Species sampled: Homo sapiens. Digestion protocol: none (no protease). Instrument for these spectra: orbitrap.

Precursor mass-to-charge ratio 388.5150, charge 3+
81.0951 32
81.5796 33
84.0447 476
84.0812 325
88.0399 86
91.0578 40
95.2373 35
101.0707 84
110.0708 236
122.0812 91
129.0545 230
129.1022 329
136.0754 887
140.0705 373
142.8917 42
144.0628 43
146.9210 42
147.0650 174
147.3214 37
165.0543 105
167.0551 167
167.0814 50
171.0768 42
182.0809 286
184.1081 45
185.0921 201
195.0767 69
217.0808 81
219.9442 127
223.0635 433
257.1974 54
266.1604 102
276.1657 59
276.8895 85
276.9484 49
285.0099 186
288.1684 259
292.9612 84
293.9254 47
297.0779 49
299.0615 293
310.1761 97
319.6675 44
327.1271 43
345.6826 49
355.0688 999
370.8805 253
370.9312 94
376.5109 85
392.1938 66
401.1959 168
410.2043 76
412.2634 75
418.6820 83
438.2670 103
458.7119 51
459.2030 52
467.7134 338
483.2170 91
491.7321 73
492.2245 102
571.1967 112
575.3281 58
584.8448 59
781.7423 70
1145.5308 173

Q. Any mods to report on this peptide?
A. Modifications to report: none.

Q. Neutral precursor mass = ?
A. 1162.523 Da; that is (m/z − 1.00728) times 3.

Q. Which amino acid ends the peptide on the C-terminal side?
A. Y = tyrosine.

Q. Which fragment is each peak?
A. 182.0809 [y1 +Y] | 310.1761 [y2 +K] | 438.2670 [y3 +K] | 575.3281 [y4 +H] | 288.1684 [y4++] | 345.6826 [y5++ +D] | 410.2043 [y6++ +E] | 467.7134 [y7++ +D] | 491.7321 [b8++] | 401.1959 [y6-H2O++] | 458.7119 [y7-H2O++] | 459.2030 [y7-NH3++] | 327.1271 [b3-H2O] | 571.1967 [b5-H2O] | 418.6820 [b7-H2O++] | 483.2170 [b8-NH3++] | 101.0707 [a1] | 84.0447 [immonium E-H2O] | 84.0812 [immonium K-NH3] | 88.0399 [immonium D] | 110.0708 [immonium H] | 136.0754 [immonium Y]

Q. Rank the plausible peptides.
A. QTDEDHKKY (99%)